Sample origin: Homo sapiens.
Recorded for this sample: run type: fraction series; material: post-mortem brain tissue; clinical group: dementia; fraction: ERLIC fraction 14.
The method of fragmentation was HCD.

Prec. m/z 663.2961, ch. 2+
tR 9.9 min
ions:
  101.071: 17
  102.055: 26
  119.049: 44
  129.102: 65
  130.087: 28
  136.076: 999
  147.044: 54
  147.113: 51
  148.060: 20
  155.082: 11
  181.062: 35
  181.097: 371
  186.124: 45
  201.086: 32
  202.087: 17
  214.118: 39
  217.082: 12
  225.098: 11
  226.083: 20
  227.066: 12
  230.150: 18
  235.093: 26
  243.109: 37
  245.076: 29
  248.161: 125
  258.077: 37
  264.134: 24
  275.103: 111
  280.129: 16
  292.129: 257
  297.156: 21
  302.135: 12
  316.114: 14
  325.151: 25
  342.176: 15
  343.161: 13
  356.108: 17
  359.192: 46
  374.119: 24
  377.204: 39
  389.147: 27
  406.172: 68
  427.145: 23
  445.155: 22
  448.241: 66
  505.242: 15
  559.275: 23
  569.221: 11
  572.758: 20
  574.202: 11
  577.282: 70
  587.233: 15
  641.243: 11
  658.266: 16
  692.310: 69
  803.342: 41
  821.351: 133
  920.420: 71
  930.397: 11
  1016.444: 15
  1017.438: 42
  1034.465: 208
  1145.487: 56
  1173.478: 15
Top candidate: YQNVEDEAETK
Est. probability: 99%
Modifications: none | Calculated mass: 1324.5783 Da | Explained intensity: 79% | From protein: Paralemmin-1 (PALM, O75781) | Location: 305-315 | Species: Homo sapiens | Order not shown by the fragments: Y1-Q2
Interpreted peaks: imm Q 101.071, imm E 102.055, y1-H2O 129.102, y1-NH3 130.087, imm Y 136.076, y1 147.113, internal NV-CO 186.124, internal EA 201.086, internal NV 214.118, internal ED-CO 217.082, internal ED-H2O 227.066, y2-H2O 230.150, internal QN 243.109, internal ED 245.076, y2 248.161, a2 264.134, b2-NH3 275.103, b2 292.129, internal AET 302.135, internal DEA 316.114, internal NVE-H2O 325.151, internal QNV 342.176, internal NVE 343.161, internal EDE-H2O 356.108, y3-H2O 359.192, internal EDE 374.119, y3 377.204, b3-NH3 389.147, b3 406.172, internal EDEA 445.155, y4 448.241, b4 505.242, y5-H2O 559.275, y10-H2O++ 572.758, y5 577.282, y6 692.310, y7-H2O 803.342, y7 821.351, y8 920.420, y9-H2O 1016.444, y9-NH3 1017.438, y9 1034.465, y10-NH3 1145.487